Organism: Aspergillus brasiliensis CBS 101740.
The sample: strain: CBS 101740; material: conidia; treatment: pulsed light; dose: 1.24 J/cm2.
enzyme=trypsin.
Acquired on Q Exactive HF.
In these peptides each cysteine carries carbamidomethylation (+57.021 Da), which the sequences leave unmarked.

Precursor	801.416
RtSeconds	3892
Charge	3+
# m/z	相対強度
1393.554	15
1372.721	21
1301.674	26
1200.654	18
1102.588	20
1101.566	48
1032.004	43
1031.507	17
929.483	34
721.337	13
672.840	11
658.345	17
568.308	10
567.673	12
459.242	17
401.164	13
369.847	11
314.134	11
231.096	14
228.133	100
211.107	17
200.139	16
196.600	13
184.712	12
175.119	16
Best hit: INLPSESSTTATVTASALAQHFR [strong, 90%]
Chemical formula: C103H168N30O36
Monoisotopic mass: 2401.2238 Da
Cleavages seen: 9 of 22
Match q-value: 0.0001
Protein: SnoaL-like domain-containing protein (ASPBRDRAFT_592329, A0A1L9UGU8)
Residues: 81-103
Protein's organism: Aspergillus brasiliensis
Measured neutral mass: 2401.226 Da
Stretches of unproven order: I1-N2, P4-T10, A11-T12, T14-A15, S16-L18, A19-Q20, H21-F22
Peak labels: 228.133 is b2, 1101.566 is y10, 1032.004 is b21-H2O^2, 929.483 is y8, 1301.674 is b13, 1372.721 is y13, 1200.654 is y11, 658.345 is y5, 459.242 is y3, 1031.507 is y20^2, 211.107 is b2-NH3, 200.139 is a2, 175.119 is y1, 401.164 is int PSES, 314.134 is int PSE